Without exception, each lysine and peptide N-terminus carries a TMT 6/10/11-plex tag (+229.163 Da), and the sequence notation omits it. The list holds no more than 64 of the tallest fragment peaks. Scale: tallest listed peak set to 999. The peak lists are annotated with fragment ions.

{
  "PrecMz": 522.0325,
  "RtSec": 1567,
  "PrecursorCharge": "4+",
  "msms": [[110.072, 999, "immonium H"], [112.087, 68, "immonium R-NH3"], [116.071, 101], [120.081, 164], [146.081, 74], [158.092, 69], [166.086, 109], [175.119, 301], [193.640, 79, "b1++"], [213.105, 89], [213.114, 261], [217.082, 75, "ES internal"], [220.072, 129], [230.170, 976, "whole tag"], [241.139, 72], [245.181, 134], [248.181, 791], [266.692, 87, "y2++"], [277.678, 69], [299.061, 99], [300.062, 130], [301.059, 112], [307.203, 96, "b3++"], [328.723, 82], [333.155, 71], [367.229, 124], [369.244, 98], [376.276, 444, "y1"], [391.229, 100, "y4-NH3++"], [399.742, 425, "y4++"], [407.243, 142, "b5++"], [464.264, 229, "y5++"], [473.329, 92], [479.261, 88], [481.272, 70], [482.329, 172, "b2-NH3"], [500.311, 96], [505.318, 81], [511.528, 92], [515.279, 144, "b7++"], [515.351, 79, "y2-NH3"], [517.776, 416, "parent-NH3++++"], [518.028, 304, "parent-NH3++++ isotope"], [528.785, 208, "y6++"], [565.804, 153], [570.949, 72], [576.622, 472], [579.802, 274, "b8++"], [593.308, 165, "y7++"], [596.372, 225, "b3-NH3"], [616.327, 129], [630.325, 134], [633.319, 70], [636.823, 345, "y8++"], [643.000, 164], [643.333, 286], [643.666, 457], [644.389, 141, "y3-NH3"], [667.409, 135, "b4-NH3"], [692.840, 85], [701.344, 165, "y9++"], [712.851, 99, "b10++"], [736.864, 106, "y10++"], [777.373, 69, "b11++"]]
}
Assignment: RLNAESEEEHERK (prob. 0.99)
Mods: only the fixed ones; Molecular formula: C81[13C]8H147N25[15N]2O30; Theoretical neutral mass: 2084.1016 Da; Bond coverage: 11 of 12; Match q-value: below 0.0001; Source protein: Myomesin 2 (MYOM2, F7AS17); Measured neutral mass: 2084.101 Da; Order taken from the database: L2-N3

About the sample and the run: This one is from Equus caballus. Sample conditions: strain: Warmblood; material: gluteus medius muscle; mixed groups: myofibrillar myopathy and control horses in one TMT10 set; extract: RIPA buffer protein extract, tryptic peptides. Proteolytic enzyme: trypsin. Measurements were performed with Q Exactive HF as the instrument.